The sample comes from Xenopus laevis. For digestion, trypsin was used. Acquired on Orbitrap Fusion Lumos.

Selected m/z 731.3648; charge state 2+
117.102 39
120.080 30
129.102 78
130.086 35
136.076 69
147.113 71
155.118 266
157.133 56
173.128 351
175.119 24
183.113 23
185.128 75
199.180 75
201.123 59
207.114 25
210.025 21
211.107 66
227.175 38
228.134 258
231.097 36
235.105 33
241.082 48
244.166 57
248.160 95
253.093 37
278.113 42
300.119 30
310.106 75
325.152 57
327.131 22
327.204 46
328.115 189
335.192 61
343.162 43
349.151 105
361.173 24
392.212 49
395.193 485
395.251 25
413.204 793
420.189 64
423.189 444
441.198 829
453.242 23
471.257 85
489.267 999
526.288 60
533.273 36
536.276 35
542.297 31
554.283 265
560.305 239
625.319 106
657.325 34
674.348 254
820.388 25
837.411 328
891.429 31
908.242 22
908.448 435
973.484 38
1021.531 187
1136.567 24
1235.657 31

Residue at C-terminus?
Lysine (K).

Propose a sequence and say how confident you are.
[Gln->pyro-Glu]-QESIIAYNAPGSTK (confidence 0.99)

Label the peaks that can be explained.
129.102 (y1-H2O+) | 130.086 (y1-NH3+) | 136.076 (imm. Y) | 147.113 (y1+) | 157.133 (internal IA-CO) | 173.128 (internal SI-CO) | 183.113 (internal SI-H2O) | 185.128 (internal IA) | 199.180 (internal II-CO) | 201.123 (internal SI) | 227.175 (internal II) | 241.082 (b2+) | 248.160 (y2+) | 278.113 (internal YN) | 300.119 (a3+) | 310.106 (b3-H2O+) | 328.115 (b3+) | 335.192 (y3+) | 343.162 (internal PGST) | 349.151 (internal AYN) | 392.212 (y4+) | 413.204 (a4+) | 420.189 (internal AYNA) | 423.189 (b4-H2O+) | 441.198 (b4+) | 471.257 (y5-H2O+) | 489.267 (y5+) | 526.288 (a5+) | 536.276 (b5-H2O+) | 542.297 (y6-H2O+) | 554.283 (b5+) | 560.305 (y6+) | 625.319 (b6+) | 657.325 (y7-NH3+) | 674.348 (y7+) | 820.388 (y8-NH3+) | 837.411 (y8+) | 891.429 (y9-NH3+) | 908.448 (y9+) | 1021.531 (y10+)

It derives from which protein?
ISWI protein (smarca5.S, Q6DFM0), residues 532 to 545 (not unique: other genes encoding it, 2).

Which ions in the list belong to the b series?
b2, b3, b4, b5 and b6.